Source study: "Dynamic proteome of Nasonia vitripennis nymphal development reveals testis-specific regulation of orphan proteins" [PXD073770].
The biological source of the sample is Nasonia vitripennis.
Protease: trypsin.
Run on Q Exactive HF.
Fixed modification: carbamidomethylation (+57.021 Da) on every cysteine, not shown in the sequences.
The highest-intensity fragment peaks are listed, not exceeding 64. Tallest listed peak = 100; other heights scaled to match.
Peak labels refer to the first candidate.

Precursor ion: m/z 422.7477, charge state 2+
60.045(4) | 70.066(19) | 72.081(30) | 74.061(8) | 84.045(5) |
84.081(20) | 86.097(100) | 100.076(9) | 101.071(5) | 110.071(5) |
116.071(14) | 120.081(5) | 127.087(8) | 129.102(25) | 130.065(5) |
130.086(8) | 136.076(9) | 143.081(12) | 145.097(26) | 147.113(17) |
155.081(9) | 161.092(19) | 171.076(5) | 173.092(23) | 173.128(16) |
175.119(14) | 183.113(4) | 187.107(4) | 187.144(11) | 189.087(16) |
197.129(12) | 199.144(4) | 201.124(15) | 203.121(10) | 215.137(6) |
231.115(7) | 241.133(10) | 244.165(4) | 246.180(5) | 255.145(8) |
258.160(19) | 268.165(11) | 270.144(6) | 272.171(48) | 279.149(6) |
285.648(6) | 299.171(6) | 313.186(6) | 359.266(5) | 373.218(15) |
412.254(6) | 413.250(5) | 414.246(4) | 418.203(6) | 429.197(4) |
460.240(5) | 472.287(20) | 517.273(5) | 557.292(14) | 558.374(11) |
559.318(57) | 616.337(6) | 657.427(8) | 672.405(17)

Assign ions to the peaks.
y1 +R 175.12 | y2 +P 272.17 | y3 +T 373.22 | y4 +V 472.29 | y5 +S 559.32 | y6 +L 672.41 | b2 +AT 173.09 | y2-NH3 255.15 | b2-H2O 155.08 | b3-H2O 268.17 | a2 145.10 | int. LS-CO 173.13 | int. LS-H2O 183.11 | int. SV 187.11 | int. TL-CO 187.14 | int. TL-H2O 197.13 | int. LS 201.12 | int. TL 215.14 | imm. S 60.05 | imm. P 70.07 | imm. V 72.08 | imm. T 74.06 | imm. L/I 86.10

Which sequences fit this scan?
1. ATLSVTPR, probability 0.99

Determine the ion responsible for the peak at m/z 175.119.
m/z 175.119, ion y1, the last residue (R), charge 1+.

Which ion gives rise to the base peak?
The m/z 86.097 peak is imm. L/I, meaning the immonium ion of leucine or isoleucine.

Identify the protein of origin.
Titin (A0A7M7QQV0), residues 694 to 701 (shared; other genes: 8).

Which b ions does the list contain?
b2.